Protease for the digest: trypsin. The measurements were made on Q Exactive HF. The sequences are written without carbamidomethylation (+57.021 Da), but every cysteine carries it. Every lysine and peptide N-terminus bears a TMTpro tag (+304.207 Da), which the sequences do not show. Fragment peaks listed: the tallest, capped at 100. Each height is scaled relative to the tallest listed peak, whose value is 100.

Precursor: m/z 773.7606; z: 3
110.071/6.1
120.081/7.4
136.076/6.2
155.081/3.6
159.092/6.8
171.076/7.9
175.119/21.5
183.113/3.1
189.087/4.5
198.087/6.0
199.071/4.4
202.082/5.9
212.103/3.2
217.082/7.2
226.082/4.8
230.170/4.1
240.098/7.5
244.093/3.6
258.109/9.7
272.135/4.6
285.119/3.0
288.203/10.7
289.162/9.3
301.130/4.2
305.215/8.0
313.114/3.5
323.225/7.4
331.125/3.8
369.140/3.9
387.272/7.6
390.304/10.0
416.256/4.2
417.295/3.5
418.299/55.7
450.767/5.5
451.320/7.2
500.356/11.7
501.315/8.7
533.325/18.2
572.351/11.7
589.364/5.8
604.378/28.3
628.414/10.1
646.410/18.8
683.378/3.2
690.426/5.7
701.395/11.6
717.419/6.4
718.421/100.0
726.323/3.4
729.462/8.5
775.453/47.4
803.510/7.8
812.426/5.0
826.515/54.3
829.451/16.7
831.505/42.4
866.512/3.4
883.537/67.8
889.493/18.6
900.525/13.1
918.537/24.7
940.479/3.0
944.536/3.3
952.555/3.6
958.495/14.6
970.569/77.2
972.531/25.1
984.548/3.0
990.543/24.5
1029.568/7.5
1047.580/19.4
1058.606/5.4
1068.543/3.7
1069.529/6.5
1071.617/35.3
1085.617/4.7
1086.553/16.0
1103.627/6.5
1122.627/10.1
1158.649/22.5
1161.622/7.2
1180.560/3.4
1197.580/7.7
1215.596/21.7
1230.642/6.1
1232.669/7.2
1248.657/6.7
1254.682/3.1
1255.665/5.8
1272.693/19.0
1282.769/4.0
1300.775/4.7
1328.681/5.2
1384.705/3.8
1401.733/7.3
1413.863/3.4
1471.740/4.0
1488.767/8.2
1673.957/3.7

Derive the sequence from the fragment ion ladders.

The precursor at m/z 773.7606, charge 3+, has a neutral mass of 2318.260 Da.

From a start of water plus a proton (19.018), the y ions read from the C-terminal end:
y1 175.119: +156.101 = R
y2 288.203: +113.084 = L/I
y3 387.272: +99.069 = V
y4 500.356: +113.084 = L/I
y5 628.414: +128.058 = Q
y6 729.462: +101.048 = T
y7 826.515: +97.053 = P
y8 883.537: +57.022 = G
y9 970.569: +87.032 = S
y10 1071.617: +101.048 = T
y11 1158.649: +87.032 = S
y12 1272.693: +114.044 = N
y13 1401.733: +129.040 = E
y14 1488.767: +87.034 = S
Step from the final y ion to the whole peptide (MH+): 830.50 = an unread stretch

In the b series, reading runs from the N-terminus and begins at a proton (1.007):
b1 418.299: +417.292 = L/I with the terminal +304.21
b2 604.378: +186.079 = W
b3 718.421: +114.043 = N
b4 831.505: +113.084 = L/I
b5 918.537: +87.032 = S
b6 1047.580: +129.043 = E
b7 1161.622: +114.042 = N
b8 1248.657: +87.035 = S

Peptide: IWNLSENSTSGPTQLVLR | calculated mass: 2318.255 Da. The masses do not tell L from I, so that choice is not read from the ladders.

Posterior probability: 99%
Interpreted peaks: 155.081 = GP internal, 159.092 = W immonium, 171.076 = ST-H2O internal, 175.119 = y1, 189.087 = ST internal, 199.071 = SE-H2O internal, 202.082 = NS internal, 217.082 = SE internal, 226.082 = EN-H2O internal, 244.093 = EN internal, 288.203 = y2, 301.130 = WN internal, 305.215 = tag ion, 313.114 = SEN-H2O internal, 331.125 = SEN internal, 387.272 = y3, 390.304 = a1, 418.299 = b1, 500.356 = y4, 604.378 = b2, 628.414 = y5, 690.426 = a3, 701.395 = b3-NH3, 718.421 = b3, 729.462 = y6, 803.510 = a4, 826.515 = y7, 831.505 = b4, 866.512 = y8-NH3, 883.537 = y8, 900.525 = b5-H2O, 918.537 = b5, 952.555 = y9-H2O, 970.569 = y9, 1029.568 = b6-H2O, 1047.580 = b6, 1071.617 = y10, 1158.649 = y11, 1161.622 = b7, 1230.642 = b8-H2O, 1248.657 = b8, 1254.682 = y12-H2O, 1255.665 = y12-NH3, 1272.693 = y12, 1384.705 = y13-NH3, 1401.733 = y13, 1471.740 = y14-NH3, 1488.767 = y14